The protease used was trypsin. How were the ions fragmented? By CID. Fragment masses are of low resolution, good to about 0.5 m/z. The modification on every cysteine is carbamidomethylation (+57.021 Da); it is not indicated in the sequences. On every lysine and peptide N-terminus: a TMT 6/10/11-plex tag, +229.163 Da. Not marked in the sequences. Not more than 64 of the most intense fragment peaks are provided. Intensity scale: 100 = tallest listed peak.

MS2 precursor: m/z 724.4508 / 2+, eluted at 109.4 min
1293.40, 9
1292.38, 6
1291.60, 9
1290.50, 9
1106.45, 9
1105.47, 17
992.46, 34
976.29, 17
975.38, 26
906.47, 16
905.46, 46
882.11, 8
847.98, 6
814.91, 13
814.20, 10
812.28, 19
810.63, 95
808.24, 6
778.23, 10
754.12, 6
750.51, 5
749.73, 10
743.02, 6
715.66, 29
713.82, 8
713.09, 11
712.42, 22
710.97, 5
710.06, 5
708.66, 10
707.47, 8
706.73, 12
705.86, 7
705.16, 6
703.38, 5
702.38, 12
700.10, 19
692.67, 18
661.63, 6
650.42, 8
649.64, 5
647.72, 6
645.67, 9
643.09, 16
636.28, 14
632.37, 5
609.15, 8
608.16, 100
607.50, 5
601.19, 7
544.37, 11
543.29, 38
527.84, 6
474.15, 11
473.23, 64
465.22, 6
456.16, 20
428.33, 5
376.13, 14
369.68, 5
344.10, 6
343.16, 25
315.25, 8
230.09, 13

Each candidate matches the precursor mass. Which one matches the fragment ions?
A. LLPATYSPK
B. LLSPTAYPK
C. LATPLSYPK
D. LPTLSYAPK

B
The number of matched b and y ions is 7 for A, 13 for B, 7 for C and 7 for D.

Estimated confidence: very high
Interpreted peaks:
315.25 → a1+
343.16 → b1+
376.13 → y1+
428.33 → a2+
456.16 → b2+ or y2-NH3+
473.23 → y2+
474.15 → y2+ M+1
543.29 → b3+
544.37 → b3+ M+1
636.28 → y3+
707.47 → y4+
715.66 → parent-H2O++
808.24 → y5+
812.28 → b6+
905.46 → y6+
906.47 → y6+ M+1
975.38 → b7+ or y7-NH3+
992.46 → y7+
1105.47 → y8+
1106.45 → y8+ M+1